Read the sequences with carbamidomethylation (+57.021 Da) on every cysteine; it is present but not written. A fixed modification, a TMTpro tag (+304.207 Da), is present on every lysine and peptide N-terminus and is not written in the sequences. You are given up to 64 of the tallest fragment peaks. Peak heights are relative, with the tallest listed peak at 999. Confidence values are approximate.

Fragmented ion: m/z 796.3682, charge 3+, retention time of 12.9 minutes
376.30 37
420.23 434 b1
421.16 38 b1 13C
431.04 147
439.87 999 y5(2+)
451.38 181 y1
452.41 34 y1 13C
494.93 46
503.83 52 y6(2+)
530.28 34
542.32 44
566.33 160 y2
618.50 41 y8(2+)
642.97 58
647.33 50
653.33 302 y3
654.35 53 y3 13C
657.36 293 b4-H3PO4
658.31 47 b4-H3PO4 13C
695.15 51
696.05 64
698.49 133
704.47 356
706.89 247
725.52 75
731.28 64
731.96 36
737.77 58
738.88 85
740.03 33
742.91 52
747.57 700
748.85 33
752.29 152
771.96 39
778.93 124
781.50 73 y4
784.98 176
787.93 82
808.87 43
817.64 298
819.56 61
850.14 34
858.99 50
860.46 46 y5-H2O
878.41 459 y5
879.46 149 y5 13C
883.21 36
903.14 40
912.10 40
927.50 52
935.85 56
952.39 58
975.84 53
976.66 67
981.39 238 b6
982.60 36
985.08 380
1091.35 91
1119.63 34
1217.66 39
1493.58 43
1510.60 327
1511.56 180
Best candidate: DPGT[+79.9663]PENGNDQPQSDK
Posterior probability: 0.99
Could also be: none
Mods: phosphorylation on T4; Molecular formula: C83[13C]14H154N23[15N]4O40P; Calculated mass: 2386.0935 Da; Precursor mass error: -4.5 ppm; Protein match: Endomucin (Emcn, Q9R0H2); Location: 220-235; Measured neutral mass: 2386.083 Da

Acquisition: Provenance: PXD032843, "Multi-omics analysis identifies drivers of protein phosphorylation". The material is from Mus musculus. Sample conditions: strain: Collaborative Cross strains (mixed in multiplex); material: kidney; treatment: fasted 6 hours; extract: Fe-NTA phosphopeptide enrichment; multiplexed samples: male and female mice of 58 Collaborative Cross strains plus pooled reference. The peptides result from digestion with trypsin. Precursor fragmentation: CID. Fragment m/z values are accurate only to about 0.5.